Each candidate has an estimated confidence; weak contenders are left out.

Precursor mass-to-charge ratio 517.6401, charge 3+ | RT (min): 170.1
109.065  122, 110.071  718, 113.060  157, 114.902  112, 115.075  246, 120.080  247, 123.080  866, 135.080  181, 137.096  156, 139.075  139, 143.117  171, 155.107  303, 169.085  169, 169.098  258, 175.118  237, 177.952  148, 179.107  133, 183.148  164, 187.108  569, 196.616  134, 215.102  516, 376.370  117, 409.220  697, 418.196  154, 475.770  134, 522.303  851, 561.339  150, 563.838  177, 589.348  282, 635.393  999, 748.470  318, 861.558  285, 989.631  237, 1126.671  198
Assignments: y1 +R 175.118 | y3 +FS 409.220 | y4 +L 522.303 | y5 +L 635.393 | y6 +I 748.470 | y7 +L 861.558 | y8 +Q 989.631 | y9 +H 1126.671 | y9++ 563.838 | b2 +VD 215.102 | a2 187.108 | int(PLHQL) 589.348 | Imm-H 110.071 | Imm-F 120.080
What it could be:
1) VDPLHQLILLFSR [99%]
Mods: none | Formula: C73H119N19O18 | Theoretical neutral mass: 1549.8980 Da | Precursor error: +0.3 ppm | Cleavages seen: 9 of 12 | Organism: Mus musculus

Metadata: Sample: Mus musculus. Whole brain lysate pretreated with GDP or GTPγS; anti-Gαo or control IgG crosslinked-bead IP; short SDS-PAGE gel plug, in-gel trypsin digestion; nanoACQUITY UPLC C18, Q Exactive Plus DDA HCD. The sample: material: whole brain lysate immunoprecipitate; treatment: anti-Gαo IP, GTPγS; dose: 100 µM nucleotide; extract: gel plug in-gel tryptic digest. Proteins were proteolysed with trypsin. MS/MS on Q Exactive Plus, fragmentation by HCD.